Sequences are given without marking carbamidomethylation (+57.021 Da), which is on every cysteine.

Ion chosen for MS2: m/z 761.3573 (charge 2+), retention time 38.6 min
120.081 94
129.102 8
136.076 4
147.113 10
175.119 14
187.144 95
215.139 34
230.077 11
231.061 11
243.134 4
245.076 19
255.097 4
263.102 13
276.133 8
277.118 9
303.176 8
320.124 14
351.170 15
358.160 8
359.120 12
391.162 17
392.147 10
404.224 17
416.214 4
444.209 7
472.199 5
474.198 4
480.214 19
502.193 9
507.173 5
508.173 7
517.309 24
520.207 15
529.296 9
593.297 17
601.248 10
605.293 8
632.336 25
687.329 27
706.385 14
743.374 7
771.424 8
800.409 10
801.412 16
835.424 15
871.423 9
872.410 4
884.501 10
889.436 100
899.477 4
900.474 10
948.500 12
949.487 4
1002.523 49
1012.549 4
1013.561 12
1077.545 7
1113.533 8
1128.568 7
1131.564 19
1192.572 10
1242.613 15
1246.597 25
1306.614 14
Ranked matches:
#1 AGFDEIEQDLTQR, probability 0.90
Modifications: none | Elemental formula: C64H100N18O25 | Bond coverage: 9 of 12 | Protein: Antiviral innate immune response receptor RIG-I (RIGI, O95786) | Protein positions: 577-589 | Protein's organism: Homo sapiens | Observed mass: 1520.700 Da
What each peak is:
ion	m/z
y1	175.119
y2	303.176
y3	404.224
y4	517.309
y5	632.336
y7	889.436
y8	1002.523
y9	1131.564
y10	1246.597
b3	276.133
b4	391.162
b5	520.207
y6-NH3	743.374
y7-H2O	871.423
y7-NH3	872.410
b5-H2O	502.193
LT-CO internal	187.144
LT internal	215.139
EI internal	243.134
DE internal	245.076
FD internal	263.102
GFD internal	320.124
DEI internal	358.160
FDE internal	392.147
imm(F)	120.081

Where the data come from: The analysed material came from Homo sapiens. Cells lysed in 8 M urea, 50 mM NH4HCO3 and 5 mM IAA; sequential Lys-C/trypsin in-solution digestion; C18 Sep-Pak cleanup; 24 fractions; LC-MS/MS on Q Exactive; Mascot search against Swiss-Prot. Sample conditions: run type: fraction series; strain: Hep3B; material: cells; health: hepatocellular carcinoma; method: Q Exactive, data-dependent LC-MS/MS; fraction: fraction 20. Precursor fragmentation: HCD.